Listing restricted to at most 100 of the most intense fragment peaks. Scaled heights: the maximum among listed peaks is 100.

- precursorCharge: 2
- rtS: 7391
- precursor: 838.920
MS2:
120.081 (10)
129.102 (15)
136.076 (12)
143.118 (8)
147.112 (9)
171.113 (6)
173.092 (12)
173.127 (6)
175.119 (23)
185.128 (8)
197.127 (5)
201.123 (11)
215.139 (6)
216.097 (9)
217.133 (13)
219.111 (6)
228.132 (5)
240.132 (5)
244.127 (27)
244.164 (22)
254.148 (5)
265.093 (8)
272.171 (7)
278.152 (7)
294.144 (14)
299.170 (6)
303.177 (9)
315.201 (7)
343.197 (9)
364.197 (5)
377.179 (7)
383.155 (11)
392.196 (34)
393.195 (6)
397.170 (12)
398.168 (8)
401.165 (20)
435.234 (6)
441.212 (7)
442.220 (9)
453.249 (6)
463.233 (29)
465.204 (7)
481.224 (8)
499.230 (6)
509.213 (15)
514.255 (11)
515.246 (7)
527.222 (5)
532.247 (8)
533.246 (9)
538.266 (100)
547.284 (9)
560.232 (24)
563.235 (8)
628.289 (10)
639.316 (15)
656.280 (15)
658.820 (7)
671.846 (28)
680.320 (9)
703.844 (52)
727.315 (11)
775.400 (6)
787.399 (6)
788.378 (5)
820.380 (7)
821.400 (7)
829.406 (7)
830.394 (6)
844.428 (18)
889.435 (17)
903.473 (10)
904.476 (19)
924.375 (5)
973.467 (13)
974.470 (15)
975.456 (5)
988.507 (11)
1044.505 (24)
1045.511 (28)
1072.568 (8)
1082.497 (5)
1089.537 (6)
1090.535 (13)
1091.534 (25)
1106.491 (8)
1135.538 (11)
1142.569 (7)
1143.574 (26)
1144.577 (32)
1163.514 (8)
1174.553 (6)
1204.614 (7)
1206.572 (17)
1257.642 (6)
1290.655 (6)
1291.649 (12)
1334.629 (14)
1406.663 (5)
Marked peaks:
y1+ 175.119
y3+ 377.179
y5+ 547.284
y7+ 775.400
y8+ 889.435
y9+ 988.507
y10+ 1135.538
y11+ 1206.572
y12+ 1334.629
y15++ 788.378
b2+ 173.092
b3+ 244.127
b4+ 343.197
y12-H2O++ 658.820
b5-H2O+ 453.249
a4+ 315.201
precursor-NH3++ 830.394
Interpretation: TAAVQAM[Oxidation]VNDLGLSDR
Assignment confidence: firm, 99%
Modified residues: oxidation on M7 | Intensity explained: 16% | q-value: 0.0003 | Observed mass: 1675.825 Da | Order taken from the database: D10-L11, G12-L13, S14-D15

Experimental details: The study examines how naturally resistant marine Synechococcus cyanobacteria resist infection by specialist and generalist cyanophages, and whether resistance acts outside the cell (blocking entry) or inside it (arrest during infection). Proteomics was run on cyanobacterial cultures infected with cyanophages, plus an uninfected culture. Experimental condition: organism: Synechococcus; treatment: cyanophage infection. Proteolysis was carried out with trypsin. Spectra were recorded on Q Exactive using HCD fragmentation.